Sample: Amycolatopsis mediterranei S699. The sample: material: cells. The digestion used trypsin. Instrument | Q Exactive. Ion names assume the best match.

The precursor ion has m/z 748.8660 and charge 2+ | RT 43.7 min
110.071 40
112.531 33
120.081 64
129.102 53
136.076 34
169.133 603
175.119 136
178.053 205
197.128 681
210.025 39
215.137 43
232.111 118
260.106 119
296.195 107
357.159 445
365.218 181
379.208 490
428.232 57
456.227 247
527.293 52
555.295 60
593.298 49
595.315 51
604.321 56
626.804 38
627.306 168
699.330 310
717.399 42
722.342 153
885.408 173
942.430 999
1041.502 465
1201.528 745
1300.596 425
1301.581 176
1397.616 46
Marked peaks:
175.12 → y1 +R
379.21 → y3 +GF
593.30 → y5 +VD
722.34 → y6 +E
885.41 → y7 +Y
942.43 → y8 +G
1041.50 → y9 +V
1201.53 → y10 +C(cam)
1300.60 → y11 +V
699.33 → y12²⁺ +P
197.13 → b2 +VP
296.20 → b3 +V
456.23 → b4 +C(cam)
555.30 → b5 +V
169.13 → a2
428.23 → a4
232.11 → internal VC(cam)-CO
260.11 → internal VC(cam)
357.16 → internal PVC(cam)
120.08 → imm(F)
136.08 → imm(Y)
Sequence: VPVC(cam)VGYEVDGFR [confident, 99%]
Modified residues: carbamidomethylation on C4
Calculated mass: 1495.7129 Da
Mass error: +3.0 ppm
Matched intensity: 84%
Protein: Adenylosuccinate synthetase (purA, A0A9R0P7S3)
Protein's organism: Amycolatopsis mediterranei
Precursor neutral mass: 1495.717 Da